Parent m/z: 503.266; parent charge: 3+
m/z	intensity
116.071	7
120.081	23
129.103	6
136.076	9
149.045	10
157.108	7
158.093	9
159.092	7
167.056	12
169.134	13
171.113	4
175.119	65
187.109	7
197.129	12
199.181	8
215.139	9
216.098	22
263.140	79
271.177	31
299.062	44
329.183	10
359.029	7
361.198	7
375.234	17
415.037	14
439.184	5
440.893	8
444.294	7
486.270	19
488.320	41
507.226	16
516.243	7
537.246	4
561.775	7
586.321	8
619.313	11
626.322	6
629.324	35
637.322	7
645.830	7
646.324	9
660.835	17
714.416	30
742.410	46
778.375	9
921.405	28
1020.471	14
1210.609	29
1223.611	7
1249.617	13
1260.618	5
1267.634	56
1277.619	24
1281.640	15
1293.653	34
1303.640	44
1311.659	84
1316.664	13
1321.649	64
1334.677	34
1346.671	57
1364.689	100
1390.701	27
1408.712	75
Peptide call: VPTANVSVVDLTVR, carrying a potassium ion in place of a proton (+37.956 Da) at an undetermined site - 0.40; else none of these - 0.60
Observed mass: 1506.776 Da
Ions assigned: 1311.659 = y12; 1408.712 = y13; 175.119 = y1; 488.320 = y4; 1293.653 = y12-H2O; 1210.609 = y11; 1390.701 = y13-H2O; 375.234 = y3; 1020.471 = b10; 1316.664 = b13-NH3; 169.134 = a2; 197.129 = b2; 158.093 = y1-NH3; 157.108 = y1-H2O; 561.775 = y10-NH3++

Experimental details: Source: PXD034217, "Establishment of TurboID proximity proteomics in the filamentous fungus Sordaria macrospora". The sample was sourced from Sordaria macrospora. Experimental condition: material: mycelium; medium: Sordaria Westergaard's medium with 50 nM biotin and 40 mg/L arginine; time: 4 days growth; treatment: biotin boost 10 µM, 30 min; extract: biotin affinity purification (Strep-Tactin). Proteins were proteolysed with trypsin. MS instrument: Q Exactive HF. Where isotope peaks gave a fragment's charge, it was converted to its singly charged m/z.